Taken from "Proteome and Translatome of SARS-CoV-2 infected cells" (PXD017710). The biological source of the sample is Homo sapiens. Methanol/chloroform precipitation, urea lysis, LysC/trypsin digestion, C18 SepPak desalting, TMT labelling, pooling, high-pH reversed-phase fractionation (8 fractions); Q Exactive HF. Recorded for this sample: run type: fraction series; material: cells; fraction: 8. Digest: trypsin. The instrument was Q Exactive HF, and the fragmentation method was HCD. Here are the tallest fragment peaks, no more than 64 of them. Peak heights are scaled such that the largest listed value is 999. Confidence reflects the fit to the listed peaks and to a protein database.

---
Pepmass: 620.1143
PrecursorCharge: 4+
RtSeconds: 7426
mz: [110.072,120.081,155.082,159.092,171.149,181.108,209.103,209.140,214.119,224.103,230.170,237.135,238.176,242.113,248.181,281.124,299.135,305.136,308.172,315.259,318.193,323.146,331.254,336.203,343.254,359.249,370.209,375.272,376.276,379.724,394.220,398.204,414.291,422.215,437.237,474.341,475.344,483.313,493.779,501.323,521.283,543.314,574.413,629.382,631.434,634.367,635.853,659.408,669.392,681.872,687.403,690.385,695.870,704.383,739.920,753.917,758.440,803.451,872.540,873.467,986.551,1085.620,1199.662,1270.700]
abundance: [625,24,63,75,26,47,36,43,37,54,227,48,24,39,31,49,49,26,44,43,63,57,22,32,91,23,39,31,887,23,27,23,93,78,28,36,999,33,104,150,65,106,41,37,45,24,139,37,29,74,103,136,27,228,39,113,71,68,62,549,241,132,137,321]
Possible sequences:
- (tmt)-IASWADLVNAHVVPGSGVVK(tmt) [99%]
Modified residues: a TMT 6/10/11-plex tag on the N-terminus and a TMT 6/10/11-plex tag on K20
Matched intensity: 84%
Cleavages seen: 17 of 19
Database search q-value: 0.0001
Source protein: Uridine 5'-monophosphate synthase (UMPS, P11172)
Organism: Homo sapiens
Order not fixed by the main ion series: P14-S16
Assigned peaks: imm(H) (110.072), internal PG (155.082), imm(W) (159.092), internal AH-CO (181.108), internal AH (209.103), internal HV-CO (209.140), internal VN (214.119), internal PGS-H2O (224.103), whole tag (230.170), internal HV (237.135), y2++ (238.176), internal PGS (242.113), internal PGSG (299.135), internal AHV (308.172), a1+ (315.259), internal NAH (323.146), internal HVV (336.203), b1+ (343.254), y1-NH3+ (359.249), y1+ (376.276), internal PGSGV (398.204), b2+ (414.291), internal VNAH (422.215), y2+ (475.344), b3-H2O+ (483.313), b3+ (501.323), y3+ (574.413), y4+ (631.434), a4+ (659.408), b4-H2O+ (669.392), b4+ (687.403), b11-NH3++ (695.870), b11++ (704.383), b12++ (753.917), b5+ (758.440), b13++ (803.451), y7+ (872.540), b6+ (873.467), b7+ (986.551), b8+ (1085.620), b9+ (1199.662), b10+ (1270.700)